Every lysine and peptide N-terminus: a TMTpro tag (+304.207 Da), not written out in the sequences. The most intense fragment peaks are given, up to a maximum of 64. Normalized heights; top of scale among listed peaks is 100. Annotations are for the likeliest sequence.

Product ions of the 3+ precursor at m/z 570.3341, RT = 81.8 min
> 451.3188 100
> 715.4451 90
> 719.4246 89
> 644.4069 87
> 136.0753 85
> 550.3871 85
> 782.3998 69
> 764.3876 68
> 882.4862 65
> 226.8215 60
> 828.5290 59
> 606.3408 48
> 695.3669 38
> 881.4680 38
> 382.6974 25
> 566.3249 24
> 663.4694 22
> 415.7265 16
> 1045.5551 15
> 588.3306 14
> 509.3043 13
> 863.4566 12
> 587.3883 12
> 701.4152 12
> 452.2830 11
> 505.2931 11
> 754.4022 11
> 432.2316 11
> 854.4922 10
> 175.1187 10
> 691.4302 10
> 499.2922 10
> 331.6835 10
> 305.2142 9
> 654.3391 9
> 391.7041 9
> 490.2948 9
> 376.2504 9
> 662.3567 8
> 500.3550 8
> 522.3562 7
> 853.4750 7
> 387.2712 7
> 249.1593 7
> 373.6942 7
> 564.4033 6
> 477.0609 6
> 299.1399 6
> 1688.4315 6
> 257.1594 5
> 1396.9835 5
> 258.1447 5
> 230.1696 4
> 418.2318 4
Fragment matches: y1 at 175.1187; y3 at 387.2712; y4 at 500.3550; y5 at 587.3883; y6 at 644.4069; y7 at 715.4451; y8 at 828.5290; b1 at 452.2830; b2 at 509.3043; b3 at 566.3249; b4 at 695.3669; b5 at 782.3998; b6 at 881.4680; y2-NH3 at 257.1594; b5-H2O at 764.3876; b6-H2O at 863.4566; a5 at 754.4022; a6 at 853.4750; internal GSI at 258.1447; cleaved tag at 305.2142
Suggested sequence: FGGESVLAGSIIVR 99%
Modified residues: only the fixed ones
Chemical formula: C71[13C]7H130N18[15N]2O22
Calculated mass: 1707.9844 Da
Mass error: -2.3 ppm
Intensity explained: 42%
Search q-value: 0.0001

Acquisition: Digestion of the proteins employed trypsin. The measurements were made on Orbitrap Fusion Lumos.